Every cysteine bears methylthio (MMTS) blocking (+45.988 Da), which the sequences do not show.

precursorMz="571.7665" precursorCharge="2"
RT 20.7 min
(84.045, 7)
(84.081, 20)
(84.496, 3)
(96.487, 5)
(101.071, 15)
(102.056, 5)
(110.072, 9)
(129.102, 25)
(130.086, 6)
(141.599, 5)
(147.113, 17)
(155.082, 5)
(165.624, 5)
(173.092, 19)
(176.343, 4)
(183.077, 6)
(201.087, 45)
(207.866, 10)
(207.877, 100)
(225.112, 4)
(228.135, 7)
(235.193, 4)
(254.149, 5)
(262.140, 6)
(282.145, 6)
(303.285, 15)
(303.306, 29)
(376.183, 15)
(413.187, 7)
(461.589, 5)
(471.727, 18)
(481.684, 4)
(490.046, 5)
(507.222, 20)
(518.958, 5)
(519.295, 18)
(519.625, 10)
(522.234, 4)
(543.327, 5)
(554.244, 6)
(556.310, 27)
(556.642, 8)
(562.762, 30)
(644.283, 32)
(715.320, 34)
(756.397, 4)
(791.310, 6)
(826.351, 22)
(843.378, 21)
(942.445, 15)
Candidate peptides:
  EAVQAHMNDK (0.99)
Modified residues: none
Chemical formula: C46H75N15O17S
Matched intensity: 57%
Bond coverage: 8 of 9
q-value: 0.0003
Neutral mass: 1141.518 Da
Residues whose order the peaks leave open: E1-A2
Fragment ions:
| m/z | ion |
|---|---|
| 84.045 | immonium E-H2O |
| 84.081 | immonium K-NH3 |
| 101.071 | immonium Q |
| 102.056 | a1 |
| 110.072 | immonium H |
| 129.102 | y1-H2O |
| 130.086 | y1-NH3 |
| 147.113 | y1 |
| 173.092 | a2 |
| 183.077 | b2-H2O |
| 201.087 | b2 |
| 228.135 | internal-VQ |
| 262.140 | y2 |
| 282.145 | b3-H2O |
| 376.183 | y3 |
| 413.187 | y7-H2O²⁺ |
| 471.727 | y8²⁺ |
| 507.222 | y4 |
| 562.762 | prec-H2O²⁺ |
| 644.283 | y5 |
| 715.320 | y6 |
| 826.351 | y7-NH3 |
| 843.378 | y7 |
| 942.445 | y8 |

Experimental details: Sample origin: Mus musculus. Recorded for this sample: strain: TSGFP trophoblast stem cell line; material: trophoblast stem cells; genotype: Tbl1x-3xFlag overexpression; treatment: PD0325901; dose: 3 µM; extract: anti-FLAG co-immunoprecipitation of nuclear extract, on-bead digest; method: Q Exactive HF. The digesting enzyme was trypsin. MS/MS fragmentation: HCD.